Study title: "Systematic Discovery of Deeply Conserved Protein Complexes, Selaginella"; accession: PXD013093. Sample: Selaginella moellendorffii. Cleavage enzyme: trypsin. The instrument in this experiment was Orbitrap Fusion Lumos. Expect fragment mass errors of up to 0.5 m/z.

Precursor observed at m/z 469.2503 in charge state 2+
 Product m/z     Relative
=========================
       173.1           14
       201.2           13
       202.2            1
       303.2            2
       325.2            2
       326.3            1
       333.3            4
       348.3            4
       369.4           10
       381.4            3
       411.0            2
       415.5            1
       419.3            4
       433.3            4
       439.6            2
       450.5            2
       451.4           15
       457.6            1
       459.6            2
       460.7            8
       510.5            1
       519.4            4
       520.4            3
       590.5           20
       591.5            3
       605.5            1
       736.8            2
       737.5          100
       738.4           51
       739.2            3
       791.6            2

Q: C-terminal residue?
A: Lysine, written K.

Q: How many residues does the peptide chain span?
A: Peptide length = 7 residues.

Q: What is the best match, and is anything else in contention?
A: SLFAWWK [99%]

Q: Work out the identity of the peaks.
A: 333.3 (y(2)) | 519.4 (y(3)) | 590.5 (y(4)) | 737.5 (y(5)) | 369.4 (y(5)^2+) | 201.2 (b(2)) | 348.3 (b(3)) | 419.3 (b(4)) | 605.5 (b(5)) | 791.6 (b(6)) | 173.1 (a(2)) | 591.5 (y(4) iso1) | 738.4 (y(5) iso1)

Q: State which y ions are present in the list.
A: y2, y3, y4 and y5.

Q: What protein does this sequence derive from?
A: LamG-like jellyroll fold domain-containing protein (SELMODRAFT_413618, D8RQV3), residues 38 to 44 (not unique: other genes encoding it, 6).

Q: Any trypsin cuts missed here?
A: None.